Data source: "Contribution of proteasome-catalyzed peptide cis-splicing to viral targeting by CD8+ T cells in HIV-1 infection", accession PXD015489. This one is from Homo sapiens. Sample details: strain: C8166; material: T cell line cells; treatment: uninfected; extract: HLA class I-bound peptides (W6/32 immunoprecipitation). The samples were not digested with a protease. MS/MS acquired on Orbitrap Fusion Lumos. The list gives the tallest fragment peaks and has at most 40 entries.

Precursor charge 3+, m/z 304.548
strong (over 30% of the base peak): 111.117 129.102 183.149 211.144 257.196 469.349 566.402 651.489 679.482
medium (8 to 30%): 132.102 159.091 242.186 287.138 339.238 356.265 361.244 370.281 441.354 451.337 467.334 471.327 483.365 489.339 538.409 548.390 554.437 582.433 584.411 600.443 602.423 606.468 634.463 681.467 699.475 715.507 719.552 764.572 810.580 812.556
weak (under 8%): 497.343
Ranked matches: {"KLKLPSLL": "moderate, 80%", "KKISPIII": "very weak, 5%", "VPLLKKTL": "very weak, 5%"}
More than one sequence is compatible with the scan.
Neutral mass: 910.622 Da
Fragment ions, taking the likeliest candidate: 132.102 -> y1 | 242.186 -> b2 | 370.281 -> b3 | 483.365 -> b4